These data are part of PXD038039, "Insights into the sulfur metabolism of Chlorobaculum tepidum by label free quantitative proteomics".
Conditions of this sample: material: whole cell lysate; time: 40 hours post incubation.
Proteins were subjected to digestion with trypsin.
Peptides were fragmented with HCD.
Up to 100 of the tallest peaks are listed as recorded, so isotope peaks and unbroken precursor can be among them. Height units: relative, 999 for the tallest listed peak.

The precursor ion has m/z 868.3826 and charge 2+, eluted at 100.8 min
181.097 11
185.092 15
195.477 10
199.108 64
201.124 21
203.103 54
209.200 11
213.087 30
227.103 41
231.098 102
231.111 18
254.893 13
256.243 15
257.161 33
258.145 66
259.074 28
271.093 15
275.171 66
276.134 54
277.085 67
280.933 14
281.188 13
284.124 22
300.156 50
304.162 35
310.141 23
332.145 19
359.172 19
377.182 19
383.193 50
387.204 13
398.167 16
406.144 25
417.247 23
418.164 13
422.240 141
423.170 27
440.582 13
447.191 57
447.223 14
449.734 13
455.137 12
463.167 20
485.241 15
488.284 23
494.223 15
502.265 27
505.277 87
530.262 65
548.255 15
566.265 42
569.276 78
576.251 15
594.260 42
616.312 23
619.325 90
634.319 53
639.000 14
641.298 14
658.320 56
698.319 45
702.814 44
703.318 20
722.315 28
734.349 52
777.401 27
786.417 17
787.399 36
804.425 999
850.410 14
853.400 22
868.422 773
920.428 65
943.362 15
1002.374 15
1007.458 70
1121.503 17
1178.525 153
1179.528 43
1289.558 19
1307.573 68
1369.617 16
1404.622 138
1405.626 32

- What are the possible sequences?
    TETPEGNSWDMAIER - firm

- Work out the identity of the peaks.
  y10 (1178.525), y12 (1404.622), b2 (231.098), y5 (619.325), y8 (1007.458), y11 (1307.573), y7 (920.428), a2 (203.103), y6 (734.349), y12^2 (702.814), y10 13C (1179.528), y2 (304.162), y12 13C (1405.626), b2-18 (213.087), y4 (488.284), y3 (417.247), internal PEG (284.124), y12^2 13C (703.318), y11-18 (1289.558), b3 (332.145), y9 (1121.503), internal PEGN (398.167)